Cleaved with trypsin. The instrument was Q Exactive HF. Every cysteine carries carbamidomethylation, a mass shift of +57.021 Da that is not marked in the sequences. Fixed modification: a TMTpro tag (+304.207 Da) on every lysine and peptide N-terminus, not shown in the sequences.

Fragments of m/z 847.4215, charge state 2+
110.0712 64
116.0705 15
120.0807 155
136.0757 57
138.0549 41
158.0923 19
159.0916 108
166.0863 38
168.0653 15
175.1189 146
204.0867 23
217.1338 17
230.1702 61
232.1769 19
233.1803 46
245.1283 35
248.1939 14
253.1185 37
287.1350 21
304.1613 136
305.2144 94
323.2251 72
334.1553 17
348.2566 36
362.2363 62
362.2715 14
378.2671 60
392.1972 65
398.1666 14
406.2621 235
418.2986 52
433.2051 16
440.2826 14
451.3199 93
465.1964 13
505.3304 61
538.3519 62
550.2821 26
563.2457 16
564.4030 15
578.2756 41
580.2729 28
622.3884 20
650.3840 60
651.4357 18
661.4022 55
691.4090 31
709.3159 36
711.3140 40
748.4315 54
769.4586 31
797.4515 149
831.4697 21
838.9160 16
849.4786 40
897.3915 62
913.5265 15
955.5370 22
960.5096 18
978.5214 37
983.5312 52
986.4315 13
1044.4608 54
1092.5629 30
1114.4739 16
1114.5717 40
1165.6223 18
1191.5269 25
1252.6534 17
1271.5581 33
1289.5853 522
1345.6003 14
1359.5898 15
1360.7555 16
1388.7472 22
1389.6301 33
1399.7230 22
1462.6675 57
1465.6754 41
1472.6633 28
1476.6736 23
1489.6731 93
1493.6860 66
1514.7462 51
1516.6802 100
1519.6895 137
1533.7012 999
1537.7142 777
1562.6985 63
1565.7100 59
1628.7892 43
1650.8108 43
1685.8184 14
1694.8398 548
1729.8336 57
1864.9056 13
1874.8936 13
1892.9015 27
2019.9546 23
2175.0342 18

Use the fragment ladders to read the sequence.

A precursor at m/z 847.4215 with charge 2+ means a neutral mass of 1692.828 Da.

y ladder, starting at 19.018 for water plus a proton, read from the C-terminus:
y1 175.1189: +156.1011 = R
y2 304.1613: +129.0424 = E
y3 433.2051: +129.0438 = E
y4 580.2729: +147.0678 = F
y5 711.3140: +131.0411 = M
y6 897.3915: +186.0775 = W
y7 1044.4608: +147.0693 = F
y8 1191.5269: +147.0661 = F
Delta mass, final y ion to intact peptide (MH+): 502.31 = a gap that fits P + T, after taking off the terminal +304.21 (order open)

Take a proton (1.007) as the start and read the b series from the N-terminus:
b1 406.2621: +405.2548 = T with the terminal +304.21
b3 650.3840: +244.1219 = a gap that fits F + P, or L/I + M (order open)
b4 797.4515: +147.0675 = F
b5 983.5312: +186.0797 = W
b6 1114.5717: +131.0405 = M

The complement of y 1191.5269 lies 97.05 from b 406.2621: P

The matching sequence is TPFFWMFEER, which has a calculated mass of 1692.829 Da.

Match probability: 0.99
Identified fragments: 120.08 (imm. F) | 158.09 (y(1)-NH3) | 159.09 (imm. W) | 175.12 (y(1)) | 287.14 (y(2)-NH3) | 304.16 (y(2)) | 305.21 (cleaved tag) | 378.27 (a(1)) | 392.20 (int(PFF)) | 406.26 (b(1)) | 433.21 (y(3)) | 465.20 (int(FWM)) | 563.25 (y(4)-NH3) | 578.28 (int(PFFW)) | 580.27 (y(4)) | 622.39 (a(3)) | 650.38 (b(3)) | 709.32 (int(PFFWM)) | 711.31 (y(5)) | 769.46 (a(4)) | 797.45 (b(4)) | 838.92 (precursor-NH3++) | 897.39 (y(6)) | 955.54 (a(5)) | 983.53 (b(5)) | 1044.46 (y(7)) | 1114.57 (b(6)) | 1191.53 (y(8)) | 1271.56 (y(9)-NH3)